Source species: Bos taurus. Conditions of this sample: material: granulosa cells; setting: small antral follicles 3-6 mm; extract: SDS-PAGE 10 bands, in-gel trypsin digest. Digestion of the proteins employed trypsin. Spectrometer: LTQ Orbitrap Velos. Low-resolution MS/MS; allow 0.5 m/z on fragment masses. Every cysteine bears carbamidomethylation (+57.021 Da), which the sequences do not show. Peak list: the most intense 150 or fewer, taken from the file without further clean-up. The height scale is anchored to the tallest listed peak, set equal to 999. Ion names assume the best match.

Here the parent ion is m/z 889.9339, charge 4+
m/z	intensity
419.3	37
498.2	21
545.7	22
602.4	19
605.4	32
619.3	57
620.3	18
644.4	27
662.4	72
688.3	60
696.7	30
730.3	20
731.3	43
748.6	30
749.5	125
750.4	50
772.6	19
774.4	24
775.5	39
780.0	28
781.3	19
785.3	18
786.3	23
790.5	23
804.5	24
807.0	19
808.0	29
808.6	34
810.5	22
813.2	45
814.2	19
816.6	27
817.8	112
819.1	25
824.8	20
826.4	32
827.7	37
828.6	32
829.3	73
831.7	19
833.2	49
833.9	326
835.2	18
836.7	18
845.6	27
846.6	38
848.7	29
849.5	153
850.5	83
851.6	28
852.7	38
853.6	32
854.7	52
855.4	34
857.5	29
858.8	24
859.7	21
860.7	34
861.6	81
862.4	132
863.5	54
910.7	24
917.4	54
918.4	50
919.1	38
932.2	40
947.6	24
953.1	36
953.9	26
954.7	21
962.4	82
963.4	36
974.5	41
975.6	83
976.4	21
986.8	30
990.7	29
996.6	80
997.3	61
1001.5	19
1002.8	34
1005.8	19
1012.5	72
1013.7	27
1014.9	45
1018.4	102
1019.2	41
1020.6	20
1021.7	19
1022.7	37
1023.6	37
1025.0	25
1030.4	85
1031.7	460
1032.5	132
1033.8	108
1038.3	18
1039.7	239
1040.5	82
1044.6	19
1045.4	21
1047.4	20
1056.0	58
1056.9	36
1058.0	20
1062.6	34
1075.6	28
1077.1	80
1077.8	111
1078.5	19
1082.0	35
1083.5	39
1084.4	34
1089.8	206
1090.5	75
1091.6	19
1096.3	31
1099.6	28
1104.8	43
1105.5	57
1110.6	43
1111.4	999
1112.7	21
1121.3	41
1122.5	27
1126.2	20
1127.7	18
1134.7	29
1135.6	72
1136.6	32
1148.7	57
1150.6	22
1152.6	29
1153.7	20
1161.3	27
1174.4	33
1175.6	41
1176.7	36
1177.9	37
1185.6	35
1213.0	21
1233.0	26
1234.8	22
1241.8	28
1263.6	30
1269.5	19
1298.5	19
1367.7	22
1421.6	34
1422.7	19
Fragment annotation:
  619.3 y4
  849.5 y6 +TE
  962.4 y7 +I
  1031.7 y17 2+
  996.6 y24 3+
  1039.7 y25 3+ +E
  975.6 b8
  1367.7 b11 +TKY
  817.8 y13 2+ or b21-NH3 3+
  861.6 b14 2+ or y21 3+
  1018.4 b17-H2O 2+ or b17-NH3 2+
  620.3 y4 isotope
  850.5 y6 isotope
  963.4 y7 isotope
  976.4 b8 isotope
Candidate peptides:
- LITLEEEM[+15.9949]TKYKPESDELTAEKITEFCHR	0.99
Formula: C154H246N38O54S2 | Cleavages seen: 8 of 28 | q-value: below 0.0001 | Protein: Protein disulfide-isomerase (P4HB, P05307) | Observed mass: 3555.706 Da